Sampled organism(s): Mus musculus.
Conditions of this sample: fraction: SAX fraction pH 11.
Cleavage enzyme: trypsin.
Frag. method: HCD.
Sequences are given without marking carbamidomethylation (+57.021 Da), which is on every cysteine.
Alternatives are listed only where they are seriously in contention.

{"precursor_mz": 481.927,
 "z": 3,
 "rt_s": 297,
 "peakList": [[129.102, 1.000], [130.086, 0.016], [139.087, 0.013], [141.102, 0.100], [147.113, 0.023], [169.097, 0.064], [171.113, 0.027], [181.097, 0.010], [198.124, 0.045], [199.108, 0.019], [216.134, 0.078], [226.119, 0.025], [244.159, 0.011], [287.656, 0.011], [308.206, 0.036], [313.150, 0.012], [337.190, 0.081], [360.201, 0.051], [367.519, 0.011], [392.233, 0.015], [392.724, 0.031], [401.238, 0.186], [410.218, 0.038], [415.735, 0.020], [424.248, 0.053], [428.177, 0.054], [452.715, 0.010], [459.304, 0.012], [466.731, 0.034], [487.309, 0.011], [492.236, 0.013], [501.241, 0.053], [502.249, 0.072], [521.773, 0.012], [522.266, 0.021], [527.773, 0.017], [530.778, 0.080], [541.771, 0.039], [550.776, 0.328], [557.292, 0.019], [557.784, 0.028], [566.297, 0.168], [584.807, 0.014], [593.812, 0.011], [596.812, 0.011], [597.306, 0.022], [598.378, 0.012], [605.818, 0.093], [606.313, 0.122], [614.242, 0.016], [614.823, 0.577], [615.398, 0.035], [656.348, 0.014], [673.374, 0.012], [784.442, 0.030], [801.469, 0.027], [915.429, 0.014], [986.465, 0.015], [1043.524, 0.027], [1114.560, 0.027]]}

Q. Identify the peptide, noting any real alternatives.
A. SKPAGSDGERRGVK
Match confidence: 99%

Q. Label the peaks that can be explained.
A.
* 129.102 = y1-H2O
* 130.086 = y1-NH3
* 141.102 = int PA-CO
* 147.113 = y1
* 169.097 = int PA
* 198.124 = b2-H2O
* 199.108 = b2-NH3
* 216.134 = b2
* 226.119 = int PAG
* 308.206 = y5^2
* 313.150 = b7-H2O^2
* 392.233 = y7-H2O^2
* 392.724 = y7-NH3^2
* 401.238 = y7^2
* 410.218 = y12^3
* 428.177 = int PAGSD
* 459.304 = y4
* 521.773 = y10-H2O^2
* 522.266 = y10-NH3^2
* 530.778 = y10^2
* 557.292 = y11-H2O^2
* 557.784 = y11-NH3^2
* 566.297 = y11^2
* 598.378 = y5-NH3
* 605.818 = y12-H2O^2
* 606.313 = y12-NH3^2
* 614.823 = y12^2
* 784.442 = y7-NH3
* 801.469 = y7
* 1043.524 = y10-NH3
* 1114.560 = y11-NH3